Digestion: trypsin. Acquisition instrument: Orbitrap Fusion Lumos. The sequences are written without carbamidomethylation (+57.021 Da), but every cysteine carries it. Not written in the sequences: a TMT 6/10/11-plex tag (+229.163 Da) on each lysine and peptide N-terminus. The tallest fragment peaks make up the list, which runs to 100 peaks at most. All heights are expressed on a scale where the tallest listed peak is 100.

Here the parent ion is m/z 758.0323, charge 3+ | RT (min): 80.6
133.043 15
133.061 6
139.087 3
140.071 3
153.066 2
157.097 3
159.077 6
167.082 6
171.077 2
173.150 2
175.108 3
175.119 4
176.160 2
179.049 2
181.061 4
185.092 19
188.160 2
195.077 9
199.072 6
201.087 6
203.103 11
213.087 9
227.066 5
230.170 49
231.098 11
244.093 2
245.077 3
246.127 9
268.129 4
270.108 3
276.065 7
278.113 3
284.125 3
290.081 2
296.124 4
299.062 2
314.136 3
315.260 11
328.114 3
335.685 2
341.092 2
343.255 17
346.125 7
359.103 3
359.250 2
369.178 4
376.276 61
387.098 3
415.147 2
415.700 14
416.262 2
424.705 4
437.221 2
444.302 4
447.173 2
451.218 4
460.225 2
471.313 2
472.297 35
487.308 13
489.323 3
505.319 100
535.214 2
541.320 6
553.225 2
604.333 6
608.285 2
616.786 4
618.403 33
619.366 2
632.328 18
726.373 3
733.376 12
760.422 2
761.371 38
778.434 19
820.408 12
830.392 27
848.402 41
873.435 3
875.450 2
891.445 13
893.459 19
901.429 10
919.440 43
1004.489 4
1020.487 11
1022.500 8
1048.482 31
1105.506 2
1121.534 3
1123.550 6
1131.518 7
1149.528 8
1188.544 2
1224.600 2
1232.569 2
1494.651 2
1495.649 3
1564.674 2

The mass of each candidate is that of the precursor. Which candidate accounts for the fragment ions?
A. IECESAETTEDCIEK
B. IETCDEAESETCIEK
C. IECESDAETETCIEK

Option: A; peptide: IECESAETTEDCIEK.

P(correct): 0.99
Ions assigned: 376.276: y1+, 505.319: y2+, 618.403: y3+, 778.434: y4+, 893.459: y5+, 1022.500: y6+, 1123.550: y7+, 1224.600: y8+, 343.255: b1+, 472.297: b2+, 632.328: b3+, 761.371: b4+, 848.402: b5+, 919.440: b6+, 1048.482: b7+, 1149.528: b8+, 1494.651: b11+, 359.250: y1-NH3+, 487.308: y2-H2O+, 760.422: y4-H2O+, 875.450: y5-H2O+, 1004.489: y6-H2O+, 830.392: b5-H2O+, 901.429: b6-H2O+, 1131.518: b8-H2O+, 1232.569: b9-H2O+, 315.260: a1+, 444.302: a2+, 604.333: a3+, 733.376: a4+, 820.408: a5+, 891.445: a6+, 1020.487: a7+, 1121.534: a8+, 159.077: internal SA, 175.108: internal TT-CO, 185.092: internal TT-H2O, 201.087: internal AE, 203.103: internal TT, 213.087: internal ET-H2O, 227.066: internal ED-H2O, 231.098: internal ET, 245.077: internal ED, 276.065: internal DC, 290.081: internal EC, 328.114: internal TED-H2O, 346.125: internal TED, 447.173: internal TTED, 133.043: immonium C(cam), 230.170: intact tag, 1495.649: b11+ 13C